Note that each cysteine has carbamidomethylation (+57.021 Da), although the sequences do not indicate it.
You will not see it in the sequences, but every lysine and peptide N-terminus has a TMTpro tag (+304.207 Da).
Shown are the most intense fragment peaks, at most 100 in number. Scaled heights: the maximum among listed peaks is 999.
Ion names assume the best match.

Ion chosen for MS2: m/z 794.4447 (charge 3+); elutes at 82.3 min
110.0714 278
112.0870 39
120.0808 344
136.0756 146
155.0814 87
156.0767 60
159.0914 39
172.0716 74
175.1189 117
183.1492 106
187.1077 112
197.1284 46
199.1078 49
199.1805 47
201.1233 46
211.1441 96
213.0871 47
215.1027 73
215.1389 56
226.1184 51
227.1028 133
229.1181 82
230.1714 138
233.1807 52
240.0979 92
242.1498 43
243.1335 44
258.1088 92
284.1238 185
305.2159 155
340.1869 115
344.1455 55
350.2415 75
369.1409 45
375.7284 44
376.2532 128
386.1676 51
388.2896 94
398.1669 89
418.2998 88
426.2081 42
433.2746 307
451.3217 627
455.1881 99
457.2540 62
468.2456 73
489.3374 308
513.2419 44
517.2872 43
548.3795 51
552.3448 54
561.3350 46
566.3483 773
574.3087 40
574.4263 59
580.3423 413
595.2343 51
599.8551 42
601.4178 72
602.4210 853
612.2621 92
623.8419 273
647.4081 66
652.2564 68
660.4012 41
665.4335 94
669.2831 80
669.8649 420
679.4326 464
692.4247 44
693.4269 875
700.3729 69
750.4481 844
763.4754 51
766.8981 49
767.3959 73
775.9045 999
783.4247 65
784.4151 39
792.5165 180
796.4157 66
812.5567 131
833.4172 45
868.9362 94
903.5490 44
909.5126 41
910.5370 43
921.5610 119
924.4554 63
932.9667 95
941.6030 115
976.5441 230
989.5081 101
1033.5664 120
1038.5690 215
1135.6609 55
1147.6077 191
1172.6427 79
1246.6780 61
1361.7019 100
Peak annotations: 451.3217 (y1), 566.3483 (y2), 679.4326 (y3), 792.5165 (y4), 921.5610 (y5), 1135.6609 (y7), 433.2746 (b1), 580.3423 (b2), 693.4269 (b3), 750.4481 (b4), 976.5441 (b6), 1033.5664 (b7), 1147.6077 (b8), 1246.6780 (b9), 1361.7019 (b10), 903.5490 (y5-H2O), 552.3448 (a2), 665.4335 (a3), 155.0814 (internal GP), 172.0716 (internal GN), 187.1077 (internal VD-CO), 199.1078 (internal PE-CO), 201.1233 (internal VE-CO), 215.1027 (internal VD), 215.1389 (internal EL-CO), 227.1028 (internal PE), 229.1181 (internal VE), 243.1335 (internal EL), 284.1238 (internal GPE), 344.1455 (internal DVE), 386.1676 (internal GNVD), 398.1669 (internal PEGN), 612.2621 (internal PEGNVD), 120.0808 (F immonium), 305.2159 (intact tag)
First choice: QFLGPEGNVDVELIDK (prob. 99%)
PTMs: only the fixed ones
Monoisotopic mass: 2380.3135 Da
Precursor error: -0.5 ppm
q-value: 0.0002
From protein: Caspase recruitment domain-containing protein 8 (CARD8, Q9Y2G2)
Residues: 160-175
Protein's organism: Homo sapiens
Neutral mass: 2380.312 Da
Stretches of unproven order: P5-E6

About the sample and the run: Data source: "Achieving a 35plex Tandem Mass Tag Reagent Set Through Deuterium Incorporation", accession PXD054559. Organism(s): Homo sapiens. Experimental condition: material: cells. The peptides come from proteins digested with trypsin. These are HCD spectra.